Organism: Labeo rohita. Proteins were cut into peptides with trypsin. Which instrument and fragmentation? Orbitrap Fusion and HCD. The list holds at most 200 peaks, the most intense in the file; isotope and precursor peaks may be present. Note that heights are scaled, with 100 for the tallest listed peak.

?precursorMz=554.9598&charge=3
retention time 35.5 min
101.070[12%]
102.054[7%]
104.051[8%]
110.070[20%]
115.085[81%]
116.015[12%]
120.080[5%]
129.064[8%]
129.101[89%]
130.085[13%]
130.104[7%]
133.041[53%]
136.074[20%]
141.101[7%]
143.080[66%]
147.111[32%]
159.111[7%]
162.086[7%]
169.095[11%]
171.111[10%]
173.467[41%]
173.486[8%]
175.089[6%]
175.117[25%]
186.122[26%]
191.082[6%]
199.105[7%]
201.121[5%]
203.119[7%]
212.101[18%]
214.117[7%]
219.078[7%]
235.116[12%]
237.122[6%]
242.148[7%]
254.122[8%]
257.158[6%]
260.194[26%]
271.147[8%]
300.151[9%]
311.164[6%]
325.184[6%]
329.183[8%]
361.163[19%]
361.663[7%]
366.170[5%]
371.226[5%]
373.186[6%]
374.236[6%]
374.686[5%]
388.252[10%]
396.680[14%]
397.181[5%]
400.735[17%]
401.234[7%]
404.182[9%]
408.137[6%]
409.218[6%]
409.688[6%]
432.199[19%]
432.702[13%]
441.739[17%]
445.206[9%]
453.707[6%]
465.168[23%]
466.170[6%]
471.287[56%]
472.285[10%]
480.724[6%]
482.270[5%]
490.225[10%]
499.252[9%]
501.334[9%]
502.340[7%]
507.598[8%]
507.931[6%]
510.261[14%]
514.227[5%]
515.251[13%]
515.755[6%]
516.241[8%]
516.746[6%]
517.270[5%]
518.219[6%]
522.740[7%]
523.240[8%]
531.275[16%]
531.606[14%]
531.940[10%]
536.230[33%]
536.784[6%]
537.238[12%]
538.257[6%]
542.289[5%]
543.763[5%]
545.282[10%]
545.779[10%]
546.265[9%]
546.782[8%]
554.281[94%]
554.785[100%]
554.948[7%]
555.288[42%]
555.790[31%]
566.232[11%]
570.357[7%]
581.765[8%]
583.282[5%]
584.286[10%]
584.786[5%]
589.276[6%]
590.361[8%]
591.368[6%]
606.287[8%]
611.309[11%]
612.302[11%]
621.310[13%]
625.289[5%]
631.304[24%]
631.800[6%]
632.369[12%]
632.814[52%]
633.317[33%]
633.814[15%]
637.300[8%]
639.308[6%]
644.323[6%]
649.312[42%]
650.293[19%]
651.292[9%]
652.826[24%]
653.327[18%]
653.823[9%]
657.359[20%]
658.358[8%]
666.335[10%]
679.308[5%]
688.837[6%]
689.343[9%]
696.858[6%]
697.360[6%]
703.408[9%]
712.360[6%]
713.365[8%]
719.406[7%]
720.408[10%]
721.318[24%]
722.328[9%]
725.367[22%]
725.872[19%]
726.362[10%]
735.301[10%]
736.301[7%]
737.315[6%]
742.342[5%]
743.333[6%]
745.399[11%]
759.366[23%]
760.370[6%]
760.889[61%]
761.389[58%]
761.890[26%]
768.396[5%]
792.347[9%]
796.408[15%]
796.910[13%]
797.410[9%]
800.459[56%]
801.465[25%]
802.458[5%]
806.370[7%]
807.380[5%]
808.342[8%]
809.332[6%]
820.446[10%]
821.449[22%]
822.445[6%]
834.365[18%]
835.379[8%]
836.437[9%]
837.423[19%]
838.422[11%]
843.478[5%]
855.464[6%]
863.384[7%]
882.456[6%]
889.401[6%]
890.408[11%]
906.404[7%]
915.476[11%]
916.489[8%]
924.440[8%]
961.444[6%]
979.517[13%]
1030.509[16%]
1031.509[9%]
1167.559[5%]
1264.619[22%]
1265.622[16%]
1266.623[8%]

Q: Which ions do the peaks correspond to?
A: 101.070 -> imm Q, 104.051 -> imm M, 110.070 -> imm H, 115.085 -> a2, 129.101 -> y1-18, 130.085 -> y1-17, 130.104 -> y1-18 M+1, 143.080 -> b2, 147.111 -> y1, 186.122 -> a3, 214.117 -> b3, 257.158 -> internal AGK, 260.194 -> y2, 366.170 -> b8-17(2+), 371.226 -> y3-17, 373.186 -> internal MLQ, 374.686 -> b8(2+), 388.252 -> y3, 400.735 -> y7(2+), 401.234 -> y7(2+) M+1, 432.199 -> b9(2+), 432.702 -> b9(2+) M+1, 465.168 -> internal PHDD, 466.170 -> internal PHDD M+1, 480.724 -> b10(2+), 501.334 -> y4, 507.598 -> y14(3+), 507.931 -> y14(3+) M+1, 516.241 -> b11(2+), 516.746 -> b11(2+) M+1, 531.275 -> y15(3+), 531.606 -> y15(3+) M+1, 531.940 -> y15(3+) M+2, 581.765 -> b12(2+), 584.286 -> y10(2+), 584.786 -> y10(2+) M+1, 632.369 -> y5, 632.814 -> y11(2+), 633.317 -> y11(2+) M+1, 633.814 -> y11(2+) M+2, 696.858 -> y12(2+), 697.360 -> y12(2+) M+1, 703.408 -> y6, 725.367 -> y13(2+), 725.872 -> y13(2+) M+1, 760.889 -> y14(2+), 761.389 -> y14(2+) M+1, 761.890 -> y14(2+) M+2, 796.408 -> y15(2+), 796.910 -> y15(2+) M+1, 797.410 -> y15(2+) M+2, 800.459 -> y7, 801.465 -> y7 M+1, 863.384 -> b9, 915.476 -> y8, 1030.509 -> y9, 1031.509 -> y9 M+1, 1167.559 -> y10, 1264.619 -> y11, 1265.622 -> y11 M+1, 1266.623 -> y11 M+2

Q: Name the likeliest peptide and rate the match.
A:
#1 AAAGKPHDDPAMLQLK - 99%